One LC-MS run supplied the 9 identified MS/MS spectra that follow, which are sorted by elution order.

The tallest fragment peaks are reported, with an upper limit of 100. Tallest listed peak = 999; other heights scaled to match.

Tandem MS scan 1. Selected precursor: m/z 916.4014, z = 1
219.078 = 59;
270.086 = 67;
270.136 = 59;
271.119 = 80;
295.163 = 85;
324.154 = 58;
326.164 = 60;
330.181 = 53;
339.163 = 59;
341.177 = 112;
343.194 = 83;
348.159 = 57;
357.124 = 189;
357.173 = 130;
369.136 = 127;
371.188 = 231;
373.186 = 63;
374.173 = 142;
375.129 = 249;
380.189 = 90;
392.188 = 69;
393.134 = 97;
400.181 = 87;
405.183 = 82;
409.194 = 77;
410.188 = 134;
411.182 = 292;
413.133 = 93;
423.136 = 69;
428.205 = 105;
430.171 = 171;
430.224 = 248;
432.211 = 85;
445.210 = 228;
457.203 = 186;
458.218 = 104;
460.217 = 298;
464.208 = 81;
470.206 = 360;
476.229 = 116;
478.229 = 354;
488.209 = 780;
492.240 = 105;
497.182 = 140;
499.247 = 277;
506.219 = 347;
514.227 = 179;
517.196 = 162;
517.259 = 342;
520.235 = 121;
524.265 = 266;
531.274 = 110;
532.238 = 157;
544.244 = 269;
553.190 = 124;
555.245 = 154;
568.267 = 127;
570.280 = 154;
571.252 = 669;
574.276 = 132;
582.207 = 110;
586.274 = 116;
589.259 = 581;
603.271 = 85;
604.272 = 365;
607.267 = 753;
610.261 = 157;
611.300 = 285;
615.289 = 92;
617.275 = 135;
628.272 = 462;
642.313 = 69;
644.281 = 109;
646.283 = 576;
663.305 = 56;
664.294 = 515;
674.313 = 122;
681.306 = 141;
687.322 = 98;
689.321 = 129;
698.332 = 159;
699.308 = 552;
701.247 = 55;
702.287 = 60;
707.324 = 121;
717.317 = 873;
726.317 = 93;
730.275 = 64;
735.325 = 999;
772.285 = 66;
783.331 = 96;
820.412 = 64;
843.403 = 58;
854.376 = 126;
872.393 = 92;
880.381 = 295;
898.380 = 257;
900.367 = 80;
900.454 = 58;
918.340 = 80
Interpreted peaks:
  411.182 y4
  524.265 y5
  611.300 y6
  698.332 y7
  219.078 b2
  393.134 b4
  506.219 b5
  607.267 b6
  664.294 b7
  735.325 b8
  375.129 b4-H2O
  488.209 b5-H2O
  589.259 b6-H2O
  646.283 b7-H2O
  717.317 b8-H2O
  478.229 a5
  707.324 a8
  898.380 precursor-H2O
  343.194 internal LTGA
Best candidate: SMSSLTGAY [very strong, 99%]
Modified residues: none
Monoisotopic mass: 915.4008 Da
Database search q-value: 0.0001
Observed mass: 915.394 Da
Stretches of unproven order: S1-M2

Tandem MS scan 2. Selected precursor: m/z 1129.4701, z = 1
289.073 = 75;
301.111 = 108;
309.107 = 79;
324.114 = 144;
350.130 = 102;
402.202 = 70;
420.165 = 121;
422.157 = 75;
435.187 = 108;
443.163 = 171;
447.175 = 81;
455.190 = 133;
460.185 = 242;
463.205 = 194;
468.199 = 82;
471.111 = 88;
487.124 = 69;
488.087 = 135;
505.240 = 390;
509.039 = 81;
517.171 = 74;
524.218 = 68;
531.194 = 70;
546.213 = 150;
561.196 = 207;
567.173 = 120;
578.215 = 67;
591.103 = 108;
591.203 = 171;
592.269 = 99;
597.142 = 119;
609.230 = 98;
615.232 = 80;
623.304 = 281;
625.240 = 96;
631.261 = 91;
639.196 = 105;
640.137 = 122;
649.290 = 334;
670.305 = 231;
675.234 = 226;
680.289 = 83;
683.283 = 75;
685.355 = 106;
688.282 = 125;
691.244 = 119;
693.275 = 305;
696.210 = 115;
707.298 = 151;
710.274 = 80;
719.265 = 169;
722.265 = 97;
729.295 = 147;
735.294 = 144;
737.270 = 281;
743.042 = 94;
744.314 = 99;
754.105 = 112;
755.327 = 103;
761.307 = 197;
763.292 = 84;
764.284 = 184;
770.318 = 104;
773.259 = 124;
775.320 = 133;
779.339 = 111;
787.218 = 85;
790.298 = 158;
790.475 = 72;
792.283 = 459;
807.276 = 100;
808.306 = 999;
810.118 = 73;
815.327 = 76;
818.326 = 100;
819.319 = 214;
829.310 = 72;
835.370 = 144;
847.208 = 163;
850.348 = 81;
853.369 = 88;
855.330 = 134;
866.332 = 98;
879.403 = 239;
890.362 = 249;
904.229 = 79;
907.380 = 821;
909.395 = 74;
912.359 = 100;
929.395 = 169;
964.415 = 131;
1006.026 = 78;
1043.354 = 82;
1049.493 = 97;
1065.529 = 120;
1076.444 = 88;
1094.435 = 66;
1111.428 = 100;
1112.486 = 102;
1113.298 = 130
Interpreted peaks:
  670.305 y6
  929.395 y9
  737.270 b7
  808.306 b8
  907.380 b9
  964.415 b10
  912.359 y9-NH3
  719.265 b7-H2O
  790.298 b8-H2O
  890.362 b9-NH3
  1111.428 precursor-H2O
  1112.486 precursor-NH3
Best candidate: AEDGSYNAVGF [very strong, 99%]
Modified residues: none
Monoisotopic mass: 1128.4724 Da
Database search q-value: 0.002
From protein: Splicing factor, suppressor of white-apricot homolog (SFSWAP, Q12872)
Observed mass: 1128.463 Da
Stretches of unproven order: A1-E2, D3-S5, Y6-N7

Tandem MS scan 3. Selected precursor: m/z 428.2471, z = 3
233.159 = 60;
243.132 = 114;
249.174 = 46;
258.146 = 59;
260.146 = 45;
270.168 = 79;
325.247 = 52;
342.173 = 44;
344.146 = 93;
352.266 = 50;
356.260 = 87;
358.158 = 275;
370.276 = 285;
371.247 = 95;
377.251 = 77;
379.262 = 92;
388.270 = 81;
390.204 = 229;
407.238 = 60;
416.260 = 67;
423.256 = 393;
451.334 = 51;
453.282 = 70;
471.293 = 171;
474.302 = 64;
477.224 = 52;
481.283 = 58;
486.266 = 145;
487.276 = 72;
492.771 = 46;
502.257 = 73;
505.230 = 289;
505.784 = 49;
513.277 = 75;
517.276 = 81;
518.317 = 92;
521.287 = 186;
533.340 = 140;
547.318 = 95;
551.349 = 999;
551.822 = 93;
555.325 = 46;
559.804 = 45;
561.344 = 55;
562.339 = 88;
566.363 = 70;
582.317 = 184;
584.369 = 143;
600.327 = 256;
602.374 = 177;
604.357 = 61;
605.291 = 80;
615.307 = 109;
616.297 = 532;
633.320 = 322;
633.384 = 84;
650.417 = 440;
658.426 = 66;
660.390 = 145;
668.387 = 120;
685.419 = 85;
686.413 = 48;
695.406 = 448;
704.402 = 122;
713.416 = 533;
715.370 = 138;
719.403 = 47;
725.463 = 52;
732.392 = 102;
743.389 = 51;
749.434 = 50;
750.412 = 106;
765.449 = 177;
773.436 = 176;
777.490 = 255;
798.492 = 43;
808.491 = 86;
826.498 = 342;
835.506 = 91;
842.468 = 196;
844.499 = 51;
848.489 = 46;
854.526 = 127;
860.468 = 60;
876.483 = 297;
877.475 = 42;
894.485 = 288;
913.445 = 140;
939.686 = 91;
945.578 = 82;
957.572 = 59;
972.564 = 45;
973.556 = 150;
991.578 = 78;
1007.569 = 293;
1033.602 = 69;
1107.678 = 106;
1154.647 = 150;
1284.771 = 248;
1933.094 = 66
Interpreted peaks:
  423.256 y3
  551.349 y4
  650.417 y5
  765.449 y6
  894.485 y7
  1007.569 y8
  1154.647 y9
  633.320 b5
  732.392 b6
  860.468 b7
  533.340 y4-H2O
  633.384 y5-NH3
  876.483 y7-H2O
  877.475 y7-NH3
  371.247 b3-H2O
  615.307 b5-H2O
  616.297 b5-NH3
  715.370 b6-NH3
  842.468 b7-H2O
  704.402 a6
  344.146 internal EDV
  356.260 internal VKK
  358.158 internal LED
  370.276 internal KKL
  390.204 internal FLE
  471.293 internal DVKK
  505.230 internal FLED
Best candidate: KFLEDVKKLY [very strong, 99%]
Modified residues: none
Monoisotopic mass: 1281.7333 Da
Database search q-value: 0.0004
From protein: Alpha-1-antitrypsin (SERPINA1, P01009)
Observed mass: 1281.719 Da
Stretches of unproven order: K8-Y10

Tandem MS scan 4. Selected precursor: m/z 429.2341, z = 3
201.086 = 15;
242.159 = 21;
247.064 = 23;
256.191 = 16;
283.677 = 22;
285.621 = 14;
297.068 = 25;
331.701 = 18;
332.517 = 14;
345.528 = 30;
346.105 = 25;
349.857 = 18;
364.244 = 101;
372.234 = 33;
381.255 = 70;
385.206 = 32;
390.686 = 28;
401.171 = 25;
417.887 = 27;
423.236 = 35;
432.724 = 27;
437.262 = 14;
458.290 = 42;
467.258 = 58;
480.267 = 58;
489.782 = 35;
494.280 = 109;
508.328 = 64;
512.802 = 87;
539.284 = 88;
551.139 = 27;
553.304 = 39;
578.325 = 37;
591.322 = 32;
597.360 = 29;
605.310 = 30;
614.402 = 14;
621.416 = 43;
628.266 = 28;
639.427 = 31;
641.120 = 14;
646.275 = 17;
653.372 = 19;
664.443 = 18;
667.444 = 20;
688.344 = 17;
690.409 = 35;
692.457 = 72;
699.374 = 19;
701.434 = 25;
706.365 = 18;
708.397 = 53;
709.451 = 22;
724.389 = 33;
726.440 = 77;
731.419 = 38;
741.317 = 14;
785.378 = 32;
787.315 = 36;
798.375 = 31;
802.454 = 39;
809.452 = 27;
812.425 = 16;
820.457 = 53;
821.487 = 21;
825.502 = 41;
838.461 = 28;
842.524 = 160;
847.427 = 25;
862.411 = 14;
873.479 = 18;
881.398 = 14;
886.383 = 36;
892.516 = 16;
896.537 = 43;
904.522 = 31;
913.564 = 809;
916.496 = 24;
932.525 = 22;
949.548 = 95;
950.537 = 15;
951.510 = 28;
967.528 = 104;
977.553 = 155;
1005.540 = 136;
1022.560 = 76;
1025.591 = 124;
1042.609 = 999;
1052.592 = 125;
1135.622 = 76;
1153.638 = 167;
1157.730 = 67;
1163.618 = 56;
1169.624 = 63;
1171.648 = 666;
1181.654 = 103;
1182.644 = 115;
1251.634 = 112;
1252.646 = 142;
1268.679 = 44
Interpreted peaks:
  372.234 y5++
  842.524 y6
  913.564 y7
  1042.609 y8
  1171.648 y9
  726.440 y5-NH3
  825.502 y6-NH3
  896.537 y7-NH3
  512.802 y8-H2O++
  1153.638 y9-H2O
  423.236 precursor-H2O+++
  201.086 internal EA
Best candidate: NEEAVRRLIW [very strong, 98%]
Modified residues: none
Monoisotopic mass: 1284.6939 Da
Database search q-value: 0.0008
From protein: Cathepsin S (CTSS, P25774)
Observed mass: 1284.680 Da
Stretches of unproven order: R6-W10

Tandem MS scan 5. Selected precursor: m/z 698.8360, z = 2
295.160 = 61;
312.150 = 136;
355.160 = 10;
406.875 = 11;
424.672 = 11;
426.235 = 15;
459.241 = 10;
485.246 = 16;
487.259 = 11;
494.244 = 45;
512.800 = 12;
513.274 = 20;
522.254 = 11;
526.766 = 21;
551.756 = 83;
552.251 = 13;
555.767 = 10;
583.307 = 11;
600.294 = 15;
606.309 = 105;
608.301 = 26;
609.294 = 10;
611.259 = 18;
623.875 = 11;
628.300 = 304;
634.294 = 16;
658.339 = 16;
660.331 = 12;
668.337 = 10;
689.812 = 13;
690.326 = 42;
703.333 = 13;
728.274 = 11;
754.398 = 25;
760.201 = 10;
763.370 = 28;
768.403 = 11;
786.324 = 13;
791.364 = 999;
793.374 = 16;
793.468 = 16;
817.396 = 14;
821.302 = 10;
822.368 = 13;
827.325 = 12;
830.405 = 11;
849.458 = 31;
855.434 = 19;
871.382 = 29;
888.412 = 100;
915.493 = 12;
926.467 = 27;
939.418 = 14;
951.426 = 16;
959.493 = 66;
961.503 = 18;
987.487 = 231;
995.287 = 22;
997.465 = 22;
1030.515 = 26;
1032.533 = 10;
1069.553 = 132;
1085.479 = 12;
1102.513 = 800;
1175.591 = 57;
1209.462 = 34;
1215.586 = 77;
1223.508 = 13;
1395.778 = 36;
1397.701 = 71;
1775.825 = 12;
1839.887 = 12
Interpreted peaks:
  295.160 y2
  606.309 y5
  513.274 b4
  628.300 b5
  791.364 b6
  888.412 b7
  987.487 b8
  494.244 b8++
  1102.513 b9
  551.756 b9++
  1215.586 b10
  608.301 b10++
  871.382 b7-NH3
  485.246 b8-H2O++
  1085.479 b9-NH3
  763.370 a6
  959.493 a8
  690.326 precursor-NH3++
  312.150 internal PVD
  552.251 b9++ isotope
Best candidate: RQVEDYPVDLY [strong, 85%] / RQVEDYPVDIY [very weak, 10%]
These differ only by I and L, which have the same mass.
Modified residues: none
Monoisotopic mass: 1395.6670 Da
Observed mass: 1395.657 Da
Stretches of unproven order: R1-E4

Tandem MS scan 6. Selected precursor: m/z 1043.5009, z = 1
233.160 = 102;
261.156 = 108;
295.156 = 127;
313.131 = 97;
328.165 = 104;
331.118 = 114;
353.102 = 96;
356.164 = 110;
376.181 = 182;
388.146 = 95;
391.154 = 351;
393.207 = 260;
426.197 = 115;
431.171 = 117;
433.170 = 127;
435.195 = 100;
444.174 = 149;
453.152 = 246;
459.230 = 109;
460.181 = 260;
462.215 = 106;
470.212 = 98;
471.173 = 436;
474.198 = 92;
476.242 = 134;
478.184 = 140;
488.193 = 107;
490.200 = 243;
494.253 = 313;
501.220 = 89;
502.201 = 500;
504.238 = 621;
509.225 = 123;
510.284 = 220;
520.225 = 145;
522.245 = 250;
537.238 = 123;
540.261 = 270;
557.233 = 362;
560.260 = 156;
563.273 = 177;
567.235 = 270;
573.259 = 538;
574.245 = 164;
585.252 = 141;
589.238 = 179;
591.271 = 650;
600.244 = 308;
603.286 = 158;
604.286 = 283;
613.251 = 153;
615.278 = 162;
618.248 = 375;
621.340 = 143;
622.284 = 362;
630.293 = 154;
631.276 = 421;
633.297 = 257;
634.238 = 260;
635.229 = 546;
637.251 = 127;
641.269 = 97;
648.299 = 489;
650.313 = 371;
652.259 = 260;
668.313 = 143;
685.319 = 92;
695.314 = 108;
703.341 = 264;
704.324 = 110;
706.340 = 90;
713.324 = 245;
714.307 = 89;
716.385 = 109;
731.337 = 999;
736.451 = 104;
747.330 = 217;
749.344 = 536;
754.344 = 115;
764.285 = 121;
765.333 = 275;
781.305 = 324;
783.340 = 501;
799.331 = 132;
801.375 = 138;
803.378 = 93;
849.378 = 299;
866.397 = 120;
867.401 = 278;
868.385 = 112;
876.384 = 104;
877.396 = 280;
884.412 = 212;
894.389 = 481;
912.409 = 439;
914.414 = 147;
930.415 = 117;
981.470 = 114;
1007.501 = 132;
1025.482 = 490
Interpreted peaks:
  295.156 y2
  540.261 y5
  668.313 y6
  783.340 y7
  930.415 y8
  261.156 b2
  376.181 b3
  504.238 b4
  591.271 b5
  648.299 b6
  749.344 b7
  912.409 b8
  522.245 y5-H2O
  650.313 y6-H2O
  765.333 y7-H2O
  573.259 b5-H2O
  574.245 b5-NH3
  630.293 b6-H2O
  631.276 b6-NH3
  731.337 b7-H2O
  894.389 b8-H2O
  233.160 a2
  476.242 a4
  563.273 a5
  884.412 a8
  1025.482 precursor-H2O
  331.118 internal DQS
  388.146 internal DQSG
  391.154 internal FDQ
  478.184 internal FDQS
Best candidate: IFDQSGTYL [very strong, 99%]
Modified residues: none
Monoisotopic mass: 1042.4971 Da
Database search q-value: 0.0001
From protein: Pre-mRNA-processing factor 19 (PRPF19, Q9UMS4)
Observed mass: 1042.494 Da
Stretches of unproven order: none

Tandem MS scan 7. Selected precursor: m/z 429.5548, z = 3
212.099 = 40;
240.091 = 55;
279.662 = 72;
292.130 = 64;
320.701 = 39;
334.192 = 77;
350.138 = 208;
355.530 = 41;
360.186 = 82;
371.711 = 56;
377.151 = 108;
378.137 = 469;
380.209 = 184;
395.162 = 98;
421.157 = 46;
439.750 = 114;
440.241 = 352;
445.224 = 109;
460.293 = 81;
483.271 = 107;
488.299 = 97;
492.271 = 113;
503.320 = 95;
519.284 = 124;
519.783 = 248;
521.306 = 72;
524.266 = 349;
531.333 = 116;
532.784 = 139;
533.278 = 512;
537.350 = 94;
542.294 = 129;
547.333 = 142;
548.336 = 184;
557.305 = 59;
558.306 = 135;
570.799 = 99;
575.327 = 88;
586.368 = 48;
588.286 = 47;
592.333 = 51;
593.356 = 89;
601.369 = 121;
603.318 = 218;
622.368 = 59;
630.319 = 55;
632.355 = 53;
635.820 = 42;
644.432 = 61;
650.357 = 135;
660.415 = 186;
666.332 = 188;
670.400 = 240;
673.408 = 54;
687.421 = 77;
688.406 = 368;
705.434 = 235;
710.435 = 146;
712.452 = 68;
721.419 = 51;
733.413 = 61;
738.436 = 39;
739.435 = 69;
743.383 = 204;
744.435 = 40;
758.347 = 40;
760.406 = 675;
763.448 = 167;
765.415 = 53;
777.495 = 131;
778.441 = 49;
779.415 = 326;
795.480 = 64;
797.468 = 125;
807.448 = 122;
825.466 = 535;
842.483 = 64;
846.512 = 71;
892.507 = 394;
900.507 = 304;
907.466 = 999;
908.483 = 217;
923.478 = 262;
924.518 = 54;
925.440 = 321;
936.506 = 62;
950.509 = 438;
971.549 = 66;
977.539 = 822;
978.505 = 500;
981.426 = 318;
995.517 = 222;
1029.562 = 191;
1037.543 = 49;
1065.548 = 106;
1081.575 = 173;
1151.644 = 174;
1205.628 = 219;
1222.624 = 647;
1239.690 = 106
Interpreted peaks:
  292.130 y2
  666.332 y5
  779.415 y6
  892.507 y7
  1029.562 y8
  395.162 b3
  924.518 b7
  995.517 b8
  570.799 y9-H2O++
  240.091 b2-H2O
  377.151 b3-H2O
  378.137 b3-NH3
  603.318 b5-H2O
  760.406 b6-NH3
  380.209 b6-H2O++
  907.466 b7-NH3
  977.539 b8-H2O
  978.505 b8-NH3
  1065.548 b9-NH3
  532.784 b9-H2O++
  533.278 b9-NH3++
  488.299 internal LRFA
  908.483 b7-NH3 isotope
Best candidate: QEHILRFASW [very strong, 99%]
Modified residues: none
Monoisotopic mass: 1285.6568 Da
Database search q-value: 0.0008
From protein: Transcription intermediary factor 1-beta (TRIM28, Q13263)
Observed mass: 1285.643 Da
Stretches of unproven order: Q1-E2, R6-F7, S9-W10

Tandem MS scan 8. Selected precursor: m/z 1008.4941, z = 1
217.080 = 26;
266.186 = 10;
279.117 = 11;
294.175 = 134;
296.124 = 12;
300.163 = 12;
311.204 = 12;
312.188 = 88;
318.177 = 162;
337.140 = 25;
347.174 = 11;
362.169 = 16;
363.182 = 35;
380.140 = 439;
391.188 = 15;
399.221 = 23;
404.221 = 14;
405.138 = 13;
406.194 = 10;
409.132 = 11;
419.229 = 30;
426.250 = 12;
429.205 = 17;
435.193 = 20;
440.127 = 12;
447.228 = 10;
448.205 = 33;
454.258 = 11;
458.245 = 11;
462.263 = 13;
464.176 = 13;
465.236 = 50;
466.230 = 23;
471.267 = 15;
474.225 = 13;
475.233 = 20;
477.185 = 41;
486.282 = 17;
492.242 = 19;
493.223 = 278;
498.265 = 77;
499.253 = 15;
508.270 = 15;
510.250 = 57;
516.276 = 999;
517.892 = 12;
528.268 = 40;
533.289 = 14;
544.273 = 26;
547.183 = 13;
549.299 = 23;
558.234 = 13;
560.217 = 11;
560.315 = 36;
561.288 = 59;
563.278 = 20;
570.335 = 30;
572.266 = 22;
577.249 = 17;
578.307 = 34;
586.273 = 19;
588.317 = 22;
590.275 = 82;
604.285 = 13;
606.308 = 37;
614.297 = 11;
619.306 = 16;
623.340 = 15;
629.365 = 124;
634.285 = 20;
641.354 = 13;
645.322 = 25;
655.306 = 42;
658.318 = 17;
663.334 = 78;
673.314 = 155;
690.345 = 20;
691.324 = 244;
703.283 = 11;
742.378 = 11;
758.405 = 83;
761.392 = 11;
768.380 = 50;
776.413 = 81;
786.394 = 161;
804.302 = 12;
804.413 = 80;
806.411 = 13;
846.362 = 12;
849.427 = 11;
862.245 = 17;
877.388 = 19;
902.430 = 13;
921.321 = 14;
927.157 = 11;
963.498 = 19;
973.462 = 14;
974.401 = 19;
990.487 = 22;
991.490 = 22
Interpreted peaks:
  318.177 y2
  419.229 y3
  516.276 y4
  629.365 y5
  217.080 b2
  380.140 b3
  493.223 b4
  590.275 b5
  691.324 b6
  804.413 b7
  300.163 y2-H2O
  498.265 y4-H2O
  572.266 b5-H2O
  673.314 b6-H2O
  786.394 b7-H2O
  465.236 a4
  663.334 a6
  776.413 a7
  990.487 precursor-H2O
  294.175 internal LPT-H2O
  312.188 internal LPT
  406.194 internal EYL
  991.490 precursor-H2O isotope
Best candidate: SEYLPTLW [very strong, 99%]
Modified residues: none
Monoisotopic mass: 1007.4964 Da
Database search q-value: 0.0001
Observed mass: 1007.487 Da
Stretches of unproven order: S1-E2

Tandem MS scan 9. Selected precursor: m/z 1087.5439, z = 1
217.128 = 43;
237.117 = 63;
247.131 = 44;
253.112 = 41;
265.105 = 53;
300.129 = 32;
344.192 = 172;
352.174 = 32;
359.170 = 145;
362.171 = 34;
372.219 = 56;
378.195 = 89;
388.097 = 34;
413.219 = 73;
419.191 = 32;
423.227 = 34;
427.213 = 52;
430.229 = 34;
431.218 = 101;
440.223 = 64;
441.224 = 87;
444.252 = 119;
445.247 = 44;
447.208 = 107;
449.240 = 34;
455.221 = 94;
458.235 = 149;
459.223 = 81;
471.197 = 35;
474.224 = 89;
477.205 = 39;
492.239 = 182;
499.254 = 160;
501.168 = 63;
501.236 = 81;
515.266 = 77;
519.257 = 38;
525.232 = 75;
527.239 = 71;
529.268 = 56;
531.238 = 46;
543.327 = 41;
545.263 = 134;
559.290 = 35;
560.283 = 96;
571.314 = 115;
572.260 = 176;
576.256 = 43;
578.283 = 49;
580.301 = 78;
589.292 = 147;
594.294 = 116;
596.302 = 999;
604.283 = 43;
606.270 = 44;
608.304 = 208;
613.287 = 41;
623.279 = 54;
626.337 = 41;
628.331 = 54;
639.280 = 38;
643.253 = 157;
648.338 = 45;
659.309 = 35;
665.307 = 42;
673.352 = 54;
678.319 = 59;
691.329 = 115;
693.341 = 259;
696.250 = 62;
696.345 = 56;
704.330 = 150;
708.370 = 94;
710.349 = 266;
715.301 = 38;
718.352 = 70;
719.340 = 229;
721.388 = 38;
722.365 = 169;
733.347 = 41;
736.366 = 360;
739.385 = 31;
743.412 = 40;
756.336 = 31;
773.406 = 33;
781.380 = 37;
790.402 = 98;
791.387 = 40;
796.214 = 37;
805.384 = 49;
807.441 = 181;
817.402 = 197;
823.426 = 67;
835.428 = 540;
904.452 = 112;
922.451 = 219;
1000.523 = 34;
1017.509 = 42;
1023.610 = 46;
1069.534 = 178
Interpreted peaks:
  253.112 y2
  352.174 y3
  499.254 y4
  596.302 y5
  710.349 y6
  823.426 y7
  265.105 b2
  378.195 b3
  492.239 b4
  589.292 b5
  736.366 b6
  835.428 b7
  922.451 b8
  578.283 y5-H2O
  693.341 y6-NH3
  805.384 y7-H2O
  474.224 b4-H2O
  572.260 b5-NH3
  718.352 b6-H2O
  719.340 b6-NH3
  817.402 b7-H2O
  904.452 b8-H2O
  237.117 a2
  708.370 a6
  807.441 a7
  1069.534 precursor-H2O
  344.192 internal PFV
  359.170 internal NPF
  431.218 internal PFVS
  458.235 internal NPFV
Best candidate: TYINPFVSF [very strong, 99%]
Modified residues: none
Monoisotopic mass: 1086.5386 Da
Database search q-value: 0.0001
Observed mass: 1086.537 Da
Stretches of unproven order: T1-Y2

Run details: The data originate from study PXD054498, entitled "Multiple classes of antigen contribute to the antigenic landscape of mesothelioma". The sample originates from Homo sapiens. Pleural effusion cells lysed; HLA class I complexes immunoprecipitated with W6/32 on Protein A resin, eluted with 10% acetic acid, filtered through a 5 kDa cutoff; Evosep One Whisper 20 SPD, timsTOF Pro 2 DDA with iRT peptides. Conditions of this sample: material: pleural effusion cells; clinical group: epithelioid malignant pleural mesothelioma; extract: HLA class I peptides (W6/32 immunoprecipitation). No enzymatic digestion preceded the measurement of these peptides. The instrument was Bruker Daltonics timsTOF series.